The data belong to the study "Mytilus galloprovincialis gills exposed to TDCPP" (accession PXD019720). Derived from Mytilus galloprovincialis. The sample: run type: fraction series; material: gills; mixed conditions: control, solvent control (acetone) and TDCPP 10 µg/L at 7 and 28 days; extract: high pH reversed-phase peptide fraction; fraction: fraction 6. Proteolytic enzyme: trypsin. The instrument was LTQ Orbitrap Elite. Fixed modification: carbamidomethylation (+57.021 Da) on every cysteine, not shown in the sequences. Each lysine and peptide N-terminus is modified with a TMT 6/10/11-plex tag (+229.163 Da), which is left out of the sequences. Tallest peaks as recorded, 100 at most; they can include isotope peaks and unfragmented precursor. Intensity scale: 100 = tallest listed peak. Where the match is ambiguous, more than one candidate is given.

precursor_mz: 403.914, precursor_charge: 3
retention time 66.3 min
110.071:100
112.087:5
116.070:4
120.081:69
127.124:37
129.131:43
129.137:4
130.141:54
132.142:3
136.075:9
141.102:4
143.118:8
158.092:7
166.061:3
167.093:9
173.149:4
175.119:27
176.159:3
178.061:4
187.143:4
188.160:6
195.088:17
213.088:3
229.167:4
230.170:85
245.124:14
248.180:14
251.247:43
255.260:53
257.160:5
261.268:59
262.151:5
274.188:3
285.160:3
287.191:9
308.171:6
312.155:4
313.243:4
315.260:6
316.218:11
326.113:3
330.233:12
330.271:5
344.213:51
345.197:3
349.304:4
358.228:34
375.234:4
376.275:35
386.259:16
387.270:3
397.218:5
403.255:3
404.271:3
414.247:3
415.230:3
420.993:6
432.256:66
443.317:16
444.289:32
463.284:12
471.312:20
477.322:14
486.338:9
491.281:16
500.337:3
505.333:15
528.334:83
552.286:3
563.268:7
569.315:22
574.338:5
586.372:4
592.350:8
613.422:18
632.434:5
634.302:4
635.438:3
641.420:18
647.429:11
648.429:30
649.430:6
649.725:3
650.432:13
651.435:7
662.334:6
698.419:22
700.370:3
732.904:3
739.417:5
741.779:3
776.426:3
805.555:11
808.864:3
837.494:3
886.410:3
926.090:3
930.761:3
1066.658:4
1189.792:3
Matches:
  GAIGIHGISR: confident
Monoisotopic mass: 1208.7192 Da | Explained intensity: 48% | Protein's organism: Mytilus galloprovincialis
Peak annotations: 110.07 (imm. H), 230.17 (whole tag), 528.33 (b4+), 432.26 (y4+), 130.14 (reporter), 129.13 (reporter), 127.12 (reporter), 358.23 (b2+), 175.12 (y1+), 569.32 (y5+), 471.31 (b3+), 641.42 (b5+), 613.42 (a5+), 443.32 (a3+), 245.12 (y2-NH3+), 330.23 (a2+), 287.19 (b1+), 158.09 (y1-NH3+), 308.17 (internal GIH), 739.42 (y7+), 112.09 (imm. R-NH3), 262.15 (y2+), 129.14 (reporter), 375.23 (y3+), 285.16 (y5++), 414.25 (y4-H2O+), 552.29 (y5-NH3+), 415.23 (y4-NH3+), 500.34 (a4+)